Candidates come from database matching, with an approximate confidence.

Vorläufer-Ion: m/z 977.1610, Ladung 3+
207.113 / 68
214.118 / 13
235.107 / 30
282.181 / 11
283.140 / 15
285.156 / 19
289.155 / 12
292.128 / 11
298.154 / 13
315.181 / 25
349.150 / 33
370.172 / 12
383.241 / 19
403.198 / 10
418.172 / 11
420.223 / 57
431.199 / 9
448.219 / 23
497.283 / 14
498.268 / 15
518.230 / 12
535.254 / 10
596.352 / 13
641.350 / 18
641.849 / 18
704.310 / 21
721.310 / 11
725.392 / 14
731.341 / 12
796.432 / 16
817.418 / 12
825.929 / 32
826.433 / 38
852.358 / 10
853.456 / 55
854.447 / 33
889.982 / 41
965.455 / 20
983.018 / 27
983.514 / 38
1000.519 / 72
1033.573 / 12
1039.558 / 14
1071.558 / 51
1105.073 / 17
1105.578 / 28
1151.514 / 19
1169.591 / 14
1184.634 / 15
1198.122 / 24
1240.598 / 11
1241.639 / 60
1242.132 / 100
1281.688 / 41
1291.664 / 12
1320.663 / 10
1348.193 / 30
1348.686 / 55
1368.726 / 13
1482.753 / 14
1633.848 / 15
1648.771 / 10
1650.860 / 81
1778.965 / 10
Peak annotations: 383.241 -> y3 +HVK; 497.283 -> y4 +N; 596.352 -> y5 +V; 725.392 -> y6 +E; 796.432 -> y7 +A; 853.456 -> y8 +G; 1000.519 -> y9 +F; 1071.558 -> y10 +A; 1184.634 -> y11 +L; 1281.688 -> y12 +P; 641.350 -> y12(2+); 1368.726 -> y13 +S; 1482.753 -> y14 +N; 1650.860 -> y16 +PA; 825.929 -> y16(2+); 1778.965 -> y17 +K; 889.982 -> y17(2+); 983.018 -> y18(2+) +W; 1039.558 -> y19(2+) +L; 1105.073 -> y20(2+) +M; 1169.591 -> y21(2+) +E; 1198.122 -> y22(2+) +G; 1241.639 -> y23(2+) +S; 1348.193 -> y26(2+) +GGV; 235.107 -> b2 +AY; 292.128 -> b3 +G; 349.150 -> b4 +G; 448.219 -> b5 +V; 535.254 -> b6 +S; 721.310 -> b8 +GE; 852.358 -> b9 +M; 965.455 -> b10 +L; 1151.514 -> b11 +W; 1648.771 -> b16; 983.514 -> y9-NH3; 1633.848 -> y16-NH3; 817.418 -> y16-NH3(2+); 207.113 -> a2; 420.223 -> a5; 214.118 -> int. VN; 282.181 -> int. PLA; 283.140 -> int. PAN; 315.181 -> int. WK; 370.172 -> int. PANS; 431.199 -> int. GEML; 641.849 -> y12(2+) iso1; 826.433 -> y16(2+) iso1; 1105.578 -> y20(2+) iso1; 1242.132 -> y23(2+) iso1; 1348.686 -> y26(2+) iso1
Candidates:
  AYGGVSGEMLWKPANSPLAFGAEVNHVK | 99%
Modified residues: none
Mass error: +0.7 ppm
Share of listed intensity explained: 87%
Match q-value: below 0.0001
Protein: YjbH domain-containing protein (Pden_4134, A1B9K4)
Precursor neutral mass: 2928.461 Da
Order not fixed by the main ion series: A1-Y2, P13-A14, H26-K28

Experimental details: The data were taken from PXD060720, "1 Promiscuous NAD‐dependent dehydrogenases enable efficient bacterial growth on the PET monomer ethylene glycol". Source species: Paracoccus denitrificans SD1. The sample: material: cells. The digestion used trypsin. How were the spectra acquired? On Orbitrap Exploris 480, using HCD.